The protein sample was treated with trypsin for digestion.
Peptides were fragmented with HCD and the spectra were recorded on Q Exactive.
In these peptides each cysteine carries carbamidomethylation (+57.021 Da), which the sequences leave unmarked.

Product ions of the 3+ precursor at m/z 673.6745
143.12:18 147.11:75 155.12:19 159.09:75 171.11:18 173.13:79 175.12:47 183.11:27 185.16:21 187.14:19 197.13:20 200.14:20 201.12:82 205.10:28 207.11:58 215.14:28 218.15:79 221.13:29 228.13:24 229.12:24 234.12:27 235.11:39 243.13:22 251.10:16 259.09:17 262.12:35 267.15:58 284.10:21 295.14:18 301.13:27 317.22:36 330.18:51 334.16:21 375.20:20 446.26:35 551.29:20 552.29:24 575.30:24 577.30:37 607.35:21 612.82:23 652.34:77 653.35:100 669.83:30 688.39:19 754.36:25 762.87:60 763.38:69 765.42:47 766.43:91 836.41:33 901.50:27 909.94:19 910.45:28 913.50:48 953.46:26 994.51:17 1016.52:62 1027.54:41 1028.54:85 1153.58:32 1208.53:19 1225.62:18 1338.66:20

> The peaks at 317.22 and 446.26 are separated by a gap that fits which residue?
The observed gap, 129.04, agrees with the residue mass of glutamate (E), 129.04.

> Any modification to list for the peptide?
Yes. Reportable: deamidation on N9.

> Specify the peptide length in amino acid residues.
Peptide length = 17 residues.

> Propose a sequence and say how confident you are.
LSFFWNAHN[Deamidated]NVLEEVAK [0.95]

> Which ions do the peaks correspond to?
147.11 (y1), 218.15 (y2), 317.22 (y3), 446.26 (y4), 575.30 (y5), 688.39 (y6), 901.50 (y8), 1016.52 (y9), 1153.58 (y10), 577.30 (y10++), 612.82 (y11++), 1338.66 (y12), 669.83 (y12++), 762.87 (y13++), 836.41 (y14++), 909.94 (y15++), 953.46 (y16++), 201.12 (b2), 200.14 (y2-H2O), 754.36 (y13-NH3++), 183.11 (b2-H2O), 330.18 (b3-H2O), 173.13 (a2), 143.12 (int VA-CO), 171.11 (int VA), 207.11 (int SF-CO), 215.14 (int LE-CO), 229.12 (int EV), 235.11 (int SF), 243.13 (int LE), 259.09 (int EE), 267.15 (int FF-CO), 295.14 (int FF), 301.13 (int WN), 334.16 (int FW), 159.09 (W immonium), 763.38 (y13++ M+1), 910.45 (y15++ M+1)

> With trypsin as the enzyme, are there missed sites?
No site was missed.